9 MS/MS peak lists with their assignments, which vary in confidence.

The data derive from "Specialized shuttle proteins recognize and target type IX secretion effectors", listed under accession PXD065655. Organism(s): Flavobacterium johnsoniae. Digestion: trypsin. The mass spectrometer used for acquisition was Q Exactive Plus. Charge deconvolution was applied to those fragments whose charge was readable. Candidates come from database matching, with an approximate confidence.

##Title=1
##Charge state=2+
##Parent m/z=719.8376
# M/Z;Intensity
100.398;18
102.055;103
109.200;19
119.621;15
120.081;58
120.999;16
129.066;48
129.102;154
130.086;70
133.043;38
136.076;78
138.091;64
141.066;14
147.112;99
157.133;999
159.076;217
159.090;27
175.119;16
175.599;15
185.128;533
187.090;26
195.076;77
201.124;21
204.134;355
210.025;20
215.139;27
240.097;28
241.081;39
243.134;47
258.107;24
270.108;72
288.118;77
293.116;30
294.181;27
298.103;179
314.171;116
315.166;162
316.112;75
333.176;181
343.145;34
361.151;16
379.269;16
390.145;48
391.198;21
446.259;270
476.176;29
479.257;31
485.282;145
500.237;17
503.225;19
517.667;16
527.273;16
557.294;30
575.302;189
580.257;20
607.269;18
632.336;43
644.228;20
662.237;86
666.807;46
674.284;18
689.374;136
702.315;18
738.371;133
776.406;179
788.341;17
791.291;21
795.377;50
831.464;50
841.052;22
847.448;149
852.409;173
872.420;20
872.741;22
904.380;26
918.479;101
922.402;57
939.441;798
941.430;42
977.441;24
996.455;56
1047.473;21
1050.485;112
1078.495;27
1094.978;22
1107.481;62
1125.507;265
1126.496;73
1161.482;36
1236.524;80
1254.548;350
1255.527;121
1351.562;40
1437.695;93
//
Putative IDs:
1. ALEE(+57.02)SNYELEGK (prob. 90%)
Ions assigned:
mz,ion
102.06,immonium E
129.10,y1-18
130.09,y1-17
136.08,immonium Y
147.11,y1
157.13,a2
185.13,b2
204.13,y2
215.14,LE-28 internal
243.13,LE internal
288.12,EE(+57.02)-28 internal
293.12,YE internal
298.10,EE(+57.02)-18 internal
314.17,b3
315.17,y3-18
316.11,EE(+57.02) internal
333.18,y3
446.26,y4
500.24,b4
557.29,y5-18
575.30,y5
738.37,y6
852.41,y7
939.44,y8
1125.51,y9
1254.55,y10

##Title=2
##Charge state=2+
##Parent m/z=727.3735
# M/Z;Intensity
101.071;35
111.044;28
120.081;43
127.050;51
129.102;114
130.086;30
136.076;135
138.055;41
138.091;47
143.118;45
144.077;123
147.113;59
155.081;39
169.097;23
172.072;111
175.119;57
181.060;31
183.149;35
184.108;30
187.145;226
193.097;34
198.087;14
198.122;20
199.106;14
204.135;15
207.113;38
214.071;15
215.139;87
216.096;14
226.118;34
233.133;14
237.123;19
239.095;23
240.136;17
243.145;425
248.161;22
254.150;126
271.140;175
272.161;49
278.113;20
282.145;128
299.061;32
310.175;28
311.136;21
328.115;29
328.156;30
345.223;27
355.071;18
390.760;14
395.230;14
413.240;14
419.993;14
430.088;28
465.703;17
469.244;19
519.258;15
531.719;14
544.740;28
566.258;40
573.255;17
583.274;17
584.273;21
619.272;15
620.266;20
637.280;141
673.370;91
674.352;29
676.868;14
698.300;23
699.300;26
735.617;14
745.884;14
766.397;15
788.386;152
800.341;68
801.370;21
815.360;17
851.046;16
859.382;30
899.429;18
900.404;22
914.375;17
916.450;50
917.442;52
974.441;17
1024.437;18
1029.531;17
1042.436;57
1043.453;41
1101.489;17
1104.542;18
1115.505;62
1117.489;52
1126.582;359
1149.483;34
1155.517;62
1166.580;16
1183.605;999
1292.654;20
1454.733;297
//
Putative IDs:
1. (+57.02)-NVGPLQDAQEAVR (prob. 85%)
Ions assigned:
mz,ion
101.07,immonium Q
144.08,a1
155.08,GP internal
172.07,b1
175.12,y1
243.15,a2
254.15,VGP internal
271.14,b2
311.14,b3-17
328.16,b3
345.22,y3
673.37,y6
788.39,y7
899.43,y8-17
916.45,y8
1029.53,y9
1126.58,y10
1166.58,y11-17
1183.61,y11

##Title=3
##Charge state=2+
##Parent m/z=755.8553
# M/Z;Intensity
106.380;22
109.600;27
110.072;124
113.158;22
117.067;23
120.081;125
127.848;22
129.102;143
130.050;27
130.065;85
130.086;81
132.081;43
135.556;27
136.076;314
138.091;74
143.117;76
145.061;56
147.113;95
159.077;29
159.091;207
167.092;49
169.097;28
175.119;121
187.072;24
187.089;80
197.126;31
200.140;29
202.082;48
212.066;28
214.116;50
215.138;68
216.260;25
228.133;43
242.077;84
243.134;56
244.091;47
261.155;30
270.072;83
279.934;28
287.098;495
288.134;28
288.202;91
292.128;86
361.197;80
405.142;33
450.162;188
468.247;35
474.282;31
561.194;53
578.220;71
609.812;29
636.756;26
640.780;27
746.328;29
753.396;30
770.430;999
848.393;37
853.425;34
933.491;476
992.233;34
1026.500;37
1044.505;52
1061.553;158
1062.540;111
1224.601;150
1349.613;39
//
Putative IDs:
1. D(+57.02)NYQYPAQIWR (prob. 55%)
2. (+57.02)-DNYQYPAQIWR (prob. 15%)
Ions assigned (first sequence):
mz,ion
136.08,immonium Y
145.06,a1
159.09,immonium W
169.10,PA internal
175.12,y1
270.07,b2-17
287.10,b2
292.13,YQ internal
361.20,y2
450.16,b3
474.28,y3
561.19,b4-17
578.22,b4
753.40,y6-17
770.43,y6
933.49,y7
1061.55,y8

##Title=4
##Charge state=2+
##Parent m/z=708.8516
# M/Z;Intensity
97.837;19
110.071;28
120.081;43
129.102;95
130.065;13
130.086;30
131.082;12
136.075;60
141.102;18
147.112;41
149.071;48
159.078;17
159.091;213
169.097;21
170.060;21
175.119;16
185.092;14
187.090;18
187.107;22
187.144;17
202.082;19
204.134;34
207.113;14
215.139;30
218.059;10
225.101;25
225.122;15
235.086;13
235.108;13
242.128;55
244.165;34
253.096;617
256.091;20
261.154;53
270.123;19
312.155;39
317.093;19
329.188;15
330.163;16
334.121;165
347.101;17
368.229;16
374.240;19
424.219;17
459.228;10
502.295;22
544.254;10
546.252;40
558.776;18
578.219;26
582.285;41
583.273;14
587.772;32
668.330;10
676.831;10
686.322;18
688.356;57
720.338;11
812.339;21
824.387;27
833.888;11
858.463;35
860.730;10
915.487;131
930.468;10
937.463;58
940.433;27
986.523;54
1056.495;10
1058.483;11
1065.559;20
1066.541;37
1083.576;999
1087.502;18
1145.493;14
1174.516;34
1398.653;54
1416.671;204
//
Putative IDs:
1. WM(+15.99)PAGGIE(+57.02)QNIK (prob. 90%)
Ions assigned:
mz,ion
129.10,y1-18
130.09,y1-17
141.10,PA-28 internal
147.11,y1
159.09,immonium W
169.10,PA internal
270.12,b2-64
334.12,b2
374.24,y3
502.30,y4
582.29,PAGGIE(+57.02) internal
688.36,y5
858.46,y7
915.49,y8
986.52,y9
1065.56,y10-18
1066.54,y10-17
1083.58,y10

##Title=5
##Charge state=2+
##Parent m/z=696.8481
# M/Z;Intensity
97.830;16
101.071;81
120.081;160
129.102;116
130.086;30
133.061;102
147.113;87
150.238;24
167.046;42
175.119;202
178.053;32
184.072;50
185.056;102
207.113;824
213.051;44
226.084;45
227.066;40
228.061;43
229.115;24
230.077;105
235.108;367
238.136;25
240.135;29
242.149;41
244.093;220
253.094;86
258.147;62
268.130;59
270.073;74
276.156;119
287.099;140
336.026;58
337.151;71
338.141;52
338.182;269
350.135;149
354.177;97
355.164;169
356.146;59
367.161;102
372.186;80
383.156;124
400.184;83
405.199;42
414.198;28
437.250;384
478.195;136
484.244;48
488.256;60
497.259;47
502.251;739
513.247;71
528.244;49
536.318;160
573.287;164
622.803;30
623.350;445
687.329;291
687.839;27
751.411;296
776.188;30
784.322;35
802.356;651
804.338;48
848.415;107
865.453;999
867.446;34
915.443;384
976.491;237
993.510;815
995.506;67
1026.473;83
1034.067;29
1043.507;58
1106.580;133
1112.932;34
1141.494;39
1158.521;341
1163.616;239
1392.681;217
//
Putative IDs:
1. NN(+0.98)GLQNQSVVYR (prob. 95%)
2. N(+0.98)NGLQNQSVVYR (prob. 5%)
Ions assigned (first sequence):
mz,ion
101.07,immonium Q
175.12,y1
213.05,b2-17
230.08,b2
242.15,LQ internal
270.07,b3-17
287.10,b3
338.18,y2
372.19,a4
383.16,b4-17
400.18,b4
414.20,N(+0.98)GLQ internal
437.25,y3
488.26,y8-18(2+)
497.26,y8(2+)
528.24,b5
536.32,y4
623.35,y5
687.84,precursor-18(2+)
751.41,y6
865.45,y7
976.49,y8-17
993.51,y8
1163.62,y10
1392.68,precursor

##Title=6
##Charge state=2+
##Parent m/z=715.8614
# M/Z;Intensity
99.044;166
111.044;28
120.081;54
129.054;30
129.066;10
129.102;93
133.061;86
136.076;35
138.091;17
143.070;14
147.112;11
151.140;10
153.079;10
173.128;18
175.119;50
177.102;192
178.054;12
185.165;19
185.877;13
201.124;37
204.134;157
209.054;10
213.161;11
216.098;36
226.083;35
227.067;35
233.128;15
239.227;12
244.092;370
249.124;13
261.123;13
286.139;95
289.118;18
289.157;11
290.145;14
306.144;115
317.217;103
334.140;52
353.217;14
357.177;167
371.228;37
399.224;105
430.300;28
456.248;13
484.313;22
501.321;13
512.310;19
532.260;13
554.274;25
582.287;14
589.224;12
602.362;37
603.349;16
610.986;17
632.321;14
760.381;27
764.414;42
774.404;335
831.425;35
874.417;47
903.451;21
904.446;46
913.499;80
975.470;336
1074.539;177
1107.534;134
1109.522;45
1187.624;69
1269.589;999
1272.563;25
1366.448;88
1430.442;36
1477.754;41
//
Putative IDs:
1. DQLVTNQDE(+57.02)ALK (prob. 10%)
2. DQLVTNQD(+57.02)EALK (prob. 10%)
3. DQLVTNQDEALK(+57.02) (prob. 10%)
Ions assigned (first sequence):
mz,ion
129.10,y1-18
147.11,y1
216.10,a2
226.08,b2-18
227.07,b2-17
244.09,b2
357.18,b3
456.25,b4
632.32,y5
760.38,y6
874.42,y7
975.47,y8
1074.54,y9
1187.62,y10

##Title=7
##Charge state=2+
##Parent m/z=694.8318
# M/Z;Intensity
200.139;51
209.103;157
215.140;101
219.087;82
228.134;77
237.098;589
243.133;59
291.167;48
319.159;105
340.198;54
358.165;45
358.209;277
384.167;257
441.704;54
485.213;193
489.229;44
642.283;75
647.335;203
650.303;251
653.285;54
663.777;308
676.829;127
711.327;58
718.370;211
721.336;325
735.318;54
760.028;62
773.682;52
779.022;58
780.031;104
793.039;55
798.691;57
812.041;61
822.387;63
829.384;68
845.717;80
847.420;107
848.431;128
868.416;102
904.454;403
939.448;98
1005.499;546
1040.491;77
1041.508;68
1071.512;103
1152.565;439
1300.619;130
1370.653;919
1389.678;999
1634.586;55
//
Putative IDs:
1. (+27.99)-AHFTWATQVGDK (prob. 85%)
Ions assigned:
mz,ion
209.10,a2
219.09,b2-18
237.10,b2
319.16,y3
384.17,b3
485.21,b4
647.34,y6
653.29,b5-18
718.37,y7
904.45,y8
1005.50,y9
1152.57,y10

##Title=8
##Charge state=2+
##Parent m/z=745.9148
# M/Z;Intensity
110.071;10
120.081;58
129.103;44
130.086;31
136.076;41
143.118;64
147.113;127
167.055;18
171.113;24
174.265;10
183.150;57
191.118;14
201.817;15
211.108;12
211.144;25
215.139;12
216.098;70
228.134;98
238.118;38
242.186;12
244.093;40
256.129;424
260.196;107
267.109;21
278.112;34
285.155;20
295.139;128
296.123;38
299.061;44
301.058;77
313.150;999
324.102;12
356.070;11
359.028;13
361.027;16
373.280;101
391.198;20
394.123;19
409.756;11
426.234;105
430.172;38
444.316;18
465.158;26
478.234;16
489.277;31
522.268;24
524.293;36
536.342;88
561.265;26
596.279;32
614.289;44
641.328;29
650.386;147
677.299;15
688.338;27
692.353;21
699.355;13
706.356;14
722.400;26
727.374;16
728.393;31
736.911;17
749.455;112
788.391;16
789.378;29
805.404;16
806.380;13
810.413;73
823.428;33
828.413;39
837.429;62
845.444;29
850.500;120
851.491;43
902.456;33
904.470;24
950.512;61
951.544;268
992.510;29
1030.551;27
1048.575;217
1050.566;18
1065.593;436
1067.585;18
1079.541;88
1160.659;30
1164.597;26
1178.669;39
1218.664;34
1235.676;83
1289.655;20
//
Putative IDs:
1. (+27.99)-NLGLNTTVNYILK (prob. 85%)
Ions assigned:
mz,ion
129.10,y1-18
130.09,y1-17
136.08,immonium Y
143.12,LG-28 internal
147.11,y1
171.11,LG internal
216.10,NT internal
228.13,a2
238.12,b2-18
242.19,y2-18
256.13,b2
260.20,y2
278.11,NY internal
285.16,a3
295.14,b3-18
296.12,b3-17
313.15,b3
373.28,y3
391.20,NYI internal
426.23,b4
522.27,b5-18
524.29,y9-18(2+)
536.34,y4
641.33,b6
650.39,y5
736.91,precursor-18(2+)
749.46,y6
823.43,b8-18
850.50,y7
951.54,y8
1048.58,y9-17
1065.59,y9
1160.66,y10-18
1178.67,y10
1218.66,y11-17

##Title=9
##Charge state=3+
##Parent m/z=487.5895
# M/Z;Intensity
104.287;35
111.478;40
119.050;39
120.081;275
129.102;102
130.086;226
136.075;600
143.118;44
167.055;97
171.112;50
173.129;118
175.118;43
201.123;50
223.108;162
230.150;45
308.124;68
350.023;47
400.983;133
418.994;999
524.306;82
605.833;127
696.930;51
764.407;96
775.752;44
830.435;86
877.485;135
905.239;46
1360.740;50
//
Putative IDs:
1. YSYGILE(+57.02)KQFR (prob. 60%)
2. YSYGILEK(+57.02)QFR (prob. 15%)
Ions assigned (first sequence):
mz,ion
120.08,immonium F
136.08,immonium Y
175.12,y1
223.11,a2
308.12,SYG internal
524.31,y8(2+)
605.83,y9(2+)
764.41,y5
877.49,y6